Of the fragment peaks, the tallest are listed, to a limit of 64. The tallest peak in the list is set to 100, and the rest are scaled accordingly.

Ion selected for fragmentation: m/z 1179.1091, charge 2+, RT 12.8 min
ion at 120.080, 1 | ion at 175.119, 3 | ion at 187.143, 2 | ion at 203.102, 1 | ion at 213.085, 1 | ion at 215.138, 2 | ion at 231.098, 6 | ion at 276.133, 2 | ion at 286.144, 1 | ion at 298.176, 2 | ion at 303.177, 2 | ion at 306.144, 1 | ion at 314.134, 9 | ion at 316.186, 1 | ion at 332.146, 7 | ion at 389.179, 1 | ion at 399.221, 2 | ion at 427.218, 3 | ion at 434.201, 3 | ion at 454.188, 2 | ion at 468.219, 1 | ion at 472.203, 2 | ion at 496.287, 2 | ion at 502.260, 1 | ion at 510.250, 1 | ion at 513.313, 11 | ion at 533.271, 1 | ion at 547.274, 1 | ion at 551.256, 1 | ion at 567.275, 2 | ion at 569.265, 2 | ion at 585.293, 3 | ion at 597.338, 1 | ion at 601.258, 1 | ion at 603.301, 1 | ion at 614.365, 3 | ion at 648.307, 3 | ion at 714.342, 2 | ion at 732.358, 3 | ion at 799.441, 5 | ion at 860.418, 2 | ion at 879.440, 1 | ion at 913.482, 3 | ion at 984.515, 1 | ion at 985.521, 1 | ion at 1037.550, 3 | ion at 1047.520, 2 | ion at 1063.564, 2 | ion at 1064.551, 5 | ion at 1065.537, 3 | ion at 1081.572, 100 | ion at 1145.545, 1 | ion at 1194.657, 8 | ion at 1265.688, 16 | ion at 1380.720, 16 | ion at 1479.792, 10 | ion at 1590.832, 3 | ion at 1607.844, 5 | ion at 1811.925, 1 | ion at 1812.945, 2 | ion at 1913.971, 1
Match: TETITGFQVDAIPANGQTPIQR (99%)
Modifications: none | Monoisotopic mass: 2356.2023 Da | Precursor mass error: +0.6 ppm | Matched intensity: 89% | Backbone bonds with an ion: 17 of 21 | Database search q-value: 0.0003
Fragment ions:
| m/z | ion |
|---|---|
| 175.119 | y1 |
| 303.177 | y2 |
| 513.313 | y4 |
| 614.365 | y5 |
| 799.441 | y7 |
| 913.482 | y8 |
| 984.515 | y9 |
| 1081.572 | y10 |
| 1194.657 | y11 |
| 1265.688 | y12 |
| 1380.720 | y13 |
| 1479.792 | y14 |
| 1607.844 | y15 |
| 1811.925 | y17 |
| 231.098 | b2 |
| 332.146 | b3 |
| 603.301 | b6 |
| 496.287 | y4-NH3 |
| 597.338 | y5-NH3 |
| 1063.564 | y10-H2O |
| 1064.551 | y10-NH3 |
| 1590.832 | y15-NH3 |
| 213.085 | b2-H2O |
| 314.134 | b3-H2O |
| 427.218 | b4-H2O |
| 585.293 | b6-H2O |
| 732.358 | b7-H2O |
| 860.418 | b8-H2O |
| 1145.545 | b11-H2O |
| 203.102 | a2 |
| 187.143 | int. TI-CO |
| 215.138 | int. TI |
| 276.133 | int. FQ |
| 298.176 | int. TIT-H2O |
| 306.144 | int. TGF |
| 316.186 | int. TIT |
| 399.221 | int. VDAI |
| 434.201 | int. TGFQ |
| 468.219 | int. PANGQ |
| 569.265 | int. PANGQT |
| 120.080 | immonium F |
| 985.521 | y9 iso1 |

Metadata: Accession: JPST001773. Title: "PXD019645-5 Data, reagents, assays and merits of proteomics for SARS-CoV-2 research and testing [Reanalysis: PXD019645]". Protease used: trypsin. Which instrument? Orbitrap Fusion Lumos.